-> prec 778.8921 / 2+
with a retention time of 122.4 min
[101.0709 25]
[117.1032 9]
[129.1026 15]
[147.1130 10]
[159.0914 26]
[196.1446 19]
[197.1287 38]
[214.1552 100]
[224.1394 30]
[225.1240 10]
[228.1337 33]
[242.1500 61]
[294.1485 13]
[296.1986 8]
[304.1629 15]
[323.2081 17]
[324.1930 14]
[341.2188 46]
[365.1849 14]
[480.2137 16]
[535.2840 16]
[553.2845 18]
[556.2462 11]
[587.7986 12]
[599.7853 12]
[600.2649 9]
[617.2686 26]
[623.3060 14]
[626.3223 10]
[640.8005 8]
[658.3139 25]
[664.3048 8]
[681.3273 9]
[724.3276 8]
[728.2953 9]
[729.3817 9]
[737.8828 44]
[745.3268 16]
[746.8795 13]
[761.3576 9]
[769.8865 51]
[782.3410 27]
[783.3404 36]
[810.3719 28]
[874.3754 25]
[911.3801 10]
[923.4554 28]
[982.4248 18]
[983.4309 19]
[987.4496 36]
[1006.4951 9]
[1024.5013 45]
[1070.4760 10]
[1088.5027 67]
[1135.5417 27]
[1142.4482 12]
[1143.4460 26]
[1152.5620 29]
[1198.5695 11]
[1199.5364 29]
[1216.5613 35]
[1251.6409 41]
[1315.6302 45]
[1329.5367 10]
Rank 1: QLVQTLEQHDAM(+15.99)K - 99%
Mods: oxidation on M12 | Molecular formula: C65H109N19O23S | Monoisotopic mass: 1555.7664 Da | Error: +2.1 ppm | Share of listed intensity explained: 65% | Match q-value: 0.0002 | Termini: one end was not made by the enzyme | Order taken from the database: Q1-L2
Identified fragments: {"a1": 101.0709, "y1-H2O": 129.1026, "y1": 147.1130, "a2": 214.1552, "b2-H2O": 224.1394, "b2-NH3": 225.1240, "int(VQ)": 228.1337, "b2": 242.1500, "y2": 294.1485, "b3-H2O": 323.2081, "b3-NH3": 324.1930, "b3": 341.2188, "y3": 365.1849, "y4": 480.2137, "b10-H2O 2+": 587.7986, "y10-H2O 2+": 599.7853, "y10-NH3 2+": 600.2649, "y5": 617.2686, "b11-H2O 2+": 623.3060, "y11-CH4SO 2+": 626.3223, "y11 2+": 658.3139, "y6-CH4SO": 681.3273, "y6-NH3": 728.2953, "y6": 745.3268, "precursor-H2O 2+": 769.8865, "y7-CH4SO": 810.3719, "y7": 874.3754, "y8-CH4SO": 923.4554, "y8": 987.4496, "y9-CH4SO": 1024.5013, "y9": 1088.5027, "y10-CH4SO": 1152.5620, "y10-NH3": 1199.5364, "y10": 1216.5613, "y11": 1315.6302}

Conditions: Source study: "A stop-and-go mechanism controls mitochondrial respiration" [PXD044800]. Organism(s): Saccharomyces cerevisiae. Sample conditions: material: mitochondria. The proteins were cleaved with trypsin. The measurements were made on Orbitrap Exploris 480.